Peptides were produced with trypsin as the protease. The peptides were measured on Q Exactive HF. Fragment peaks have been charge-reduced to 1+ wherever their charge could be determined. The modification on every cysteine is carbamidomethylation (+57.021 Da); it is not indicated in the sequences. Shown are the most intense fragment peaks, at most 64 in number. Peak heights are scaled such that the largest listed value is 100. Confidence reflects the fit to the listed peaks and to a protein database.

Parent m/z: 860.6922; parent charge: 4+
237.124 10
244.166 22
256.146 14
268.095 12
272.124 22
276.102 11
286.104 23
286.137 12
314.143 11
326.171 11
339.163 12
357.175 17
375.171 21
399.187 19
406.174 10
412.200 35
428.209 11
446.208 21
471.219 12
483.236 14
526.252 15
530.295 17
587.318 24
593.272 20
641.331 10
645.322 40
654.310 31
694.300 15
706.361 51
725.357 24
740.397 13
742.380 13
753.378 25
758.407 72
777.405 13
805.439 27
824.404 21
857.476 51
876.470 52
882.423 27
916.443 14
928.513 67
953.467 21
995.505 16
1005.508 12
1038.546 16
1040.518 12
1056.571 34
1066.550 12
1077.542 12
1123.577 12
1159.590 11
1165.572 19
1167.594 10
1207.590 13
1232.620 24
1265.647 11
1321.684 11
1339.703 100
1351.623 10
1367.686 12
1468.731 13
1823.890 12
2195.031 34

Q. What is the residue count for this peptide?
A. Residues: 32.

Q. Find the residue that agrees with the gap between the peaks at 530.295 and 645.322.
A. Here the gap is 115.027, a match for aspartate (D) with its residue mass of 115.027.

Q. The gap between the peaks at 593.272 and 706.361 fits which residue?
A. Taking the difference yields 113.089, in agreement with leucine or isoleucine (L/I), residue mass 113.084.

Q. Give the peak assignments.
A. y2 +PK at 244.166; y6 at 530.295; y7 +D at 645.322; y8 +I at 758.407; y9 +V at 857.476; y10 +A at 928.513; y11 +Q at 1056.571; y13 +PW at 1339.703; b2 +M(ox)Q at 276.102; b3 +V at 375.171; b4 +A at 446.208; b5 +F at 593.272; b6 +L at 706.361; b8 +VA at 876.470; b11 +PEG at 1159.590; y8-H2O at 740.397; y13-H2O at 1321.684; internal-EQV at 357.175; internal-PWQ at 412.200; internal-PWQA at 483.236; internal-PEGIE at 526.252; internal-PEGIEQ at 654.310

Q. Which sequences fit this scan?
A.
* M(ox)QVAFLVAPEGIEQVELTEPWQAVIDAGGTPK (99%)